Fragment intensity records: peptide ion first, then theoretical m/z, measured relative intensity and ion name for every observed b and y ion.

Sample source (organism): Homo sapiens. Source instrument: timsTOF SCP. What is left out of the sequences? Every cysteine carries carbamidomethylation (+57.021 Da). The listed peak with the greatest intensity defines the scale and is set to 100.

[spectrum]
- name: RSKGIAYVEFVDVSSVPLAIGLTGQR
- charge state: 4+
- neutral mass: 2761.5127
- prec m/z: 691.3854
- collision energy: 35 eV
m/e Int. label
231.127 30 y4^2
303.178 41 y2
307.193 49 b6^2
360.199 36 y3
372.235 44 b3
429.257 43 b4
438.259 61 b8^2
461.247 12 y4
502.780 54 b9^2
513.309 69 y10^2
542.341 62 b5
562.843 47 y11^2
574.331 36 y5
576.314 47 b10^2
613.378 15 b6
625.848 46 b11^2
631.352 84 y6
683.362 100 b12^2
732.896 38 b13^2
744.436 54 y7
776.412 36 b14^2
776.441 18 b7
815.473 36 y8
819.928 33 b15^2
875.510 19 b8
928.557 40 y9
1004.552 28 b9
1025.610 55 y10

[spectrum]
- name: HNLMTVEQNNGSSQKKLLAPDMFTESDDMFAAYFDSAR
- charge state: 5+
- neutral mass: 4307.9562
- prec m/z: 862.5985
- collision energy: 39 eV
m/e Int. label
252.109 39 b2
333.188 63 y3
348.679 57 b6^2
365.193 16 b3
379.677 89 y6^2
415.196 31 y7^2
448.215 53 y4
450.714 90 y8^2
496.234 45 b4
589.769 68 y10^2
595.283 100 y5
597.281 50 b5
696.350 41 b6
758.347 32 y6
825.392 56 b7
829.384 50 y7
834.892 21 b15^2
898.939 29 b16^2
900.421 72 y8
955.481 40 b17^2
1047.489 36 y9
1047.542 54 b19^2
1108.451 30 y19^2
1153.582 25 b21^2
1178.530 14 y10
1181.537 30 b10

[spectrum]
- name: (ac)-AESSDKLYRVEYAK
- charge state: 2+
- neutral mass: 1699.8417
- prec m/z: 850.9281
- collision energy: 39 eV
m/e Int. label
381.213 100 y3
532.189 46 b5
609.324 67 y5
660.284 41 b6
765.425 59 y6
928.489 29 y7
1284.695 50 y10

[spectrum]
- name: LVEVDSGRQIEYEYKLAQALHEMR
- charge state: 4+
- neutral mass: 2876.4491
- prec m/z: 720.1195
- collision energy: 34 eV
m/e Int. label
306.159 11 y2
342.202 47 b3
378.695 68 y6^2
435.202 59 y3
478.243 59 y8^2
534.785 95 y9^2
556.298 43 b5
572.261 44 y4
598.832 44 y10^2
680.364 77 y11^2
685.345 100 y5
744.885 70 y12^2
756.382 52 y6
759.875 29 b13^2
826.417 32 y13^2
841.407 55 b14^2
856.452 50 b8
884.441 64 y7
905.455 35 b15^2
947.480 44 y15^2
955.478 28 y8
984.511 11 b9
1068.562 10 y9
1089.560 36 y17^2
1097.595 74 b10
1226.638 11 b11

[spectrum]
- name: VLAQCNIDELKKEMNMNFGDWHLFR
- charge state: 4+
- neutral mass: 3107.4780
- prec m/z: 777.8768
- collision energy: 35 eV
m/e Int. label
284.197 44 b3
322.187 69 y2
379.708 69 y5^2
412.255 75 b4
435.271 63 y3
539.267 59 y8^2
572.286 58 b5
572.330 38 y4
596.288 58 y9^2
686.329 23 b6
758.410 20 y5
784.350 100 y12^2
799.413 8 b7
873.437 38 y6
930.458 28 y7
1016.487 36 b17^2
1033.509 17 y16^2
1077.526 32 y8
1098.030 52 y17^2